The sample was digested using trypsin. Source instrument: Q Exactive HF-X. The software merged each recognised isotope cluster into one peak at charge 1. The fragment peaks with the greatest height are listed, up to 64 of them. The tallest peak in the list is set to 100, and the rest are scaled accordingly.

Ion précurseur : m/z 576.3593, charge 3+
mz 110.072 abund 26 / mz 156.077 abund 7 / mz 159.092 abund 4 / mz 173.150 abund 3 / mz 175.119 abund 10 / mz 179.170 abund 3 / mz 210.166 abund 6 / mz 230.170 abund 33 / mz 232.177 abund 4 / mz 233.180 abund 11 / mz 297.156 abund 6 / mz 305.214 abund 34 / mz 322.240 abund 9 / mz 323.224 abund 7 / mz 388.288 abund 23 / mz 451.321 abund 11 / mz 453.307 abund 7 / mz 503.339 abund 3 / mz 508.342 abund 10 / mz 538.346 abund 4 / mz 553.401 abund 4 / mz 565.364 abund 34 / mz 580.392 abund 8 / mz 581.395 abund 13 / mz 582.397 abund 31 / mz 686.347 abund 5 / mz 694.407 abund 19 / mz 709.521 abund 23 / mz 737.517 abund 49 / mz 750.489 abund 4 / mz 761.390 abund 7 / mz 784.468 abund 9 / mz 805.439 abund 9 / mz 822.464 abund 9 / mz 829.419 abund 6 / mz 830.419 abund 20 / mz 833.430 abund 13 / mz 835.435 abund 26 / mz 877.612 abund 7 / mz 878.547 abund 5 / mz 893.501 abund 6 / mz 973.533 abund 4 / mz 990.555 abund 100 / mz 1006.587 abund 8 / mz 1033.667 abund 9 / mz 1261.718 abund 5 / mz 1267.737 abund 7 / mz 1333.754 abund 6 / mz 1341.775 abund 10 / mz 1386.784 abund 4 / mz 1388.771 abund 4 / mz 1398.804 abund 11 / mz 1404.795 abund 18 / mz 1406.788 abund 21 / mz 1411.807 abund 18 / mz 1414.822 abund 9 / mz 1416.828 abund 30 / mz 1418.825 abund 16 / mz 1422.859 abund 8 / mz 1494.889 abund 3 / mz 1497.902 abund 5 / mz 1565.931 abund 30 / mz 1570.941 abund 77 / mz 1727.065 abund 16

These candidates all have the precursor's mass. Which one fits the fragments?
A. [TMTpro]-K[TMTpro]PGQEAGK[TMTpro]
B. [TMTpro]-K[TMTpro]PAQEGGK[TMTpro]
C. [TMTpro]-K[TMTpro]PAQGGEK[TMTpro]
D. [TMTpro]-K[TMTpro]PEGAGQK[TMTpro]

Choice B, [TMTpro]-K[TMTpro]PAQEGGK[TMTpro].

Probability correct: 99%
Peak identities:
451.321	y1
508.342	y2
565.364	y3
694.407	y4
822.464	y5
893.501	y6
990.555	y7
737.517	b1
453.307	b3^2
1033.667	b4
805.439	y5-NH3
973.533	y7-NH3
709.521	a1
877.612	a3
1727.065	precursor
297.156	internal PAQ
305.214	whole tag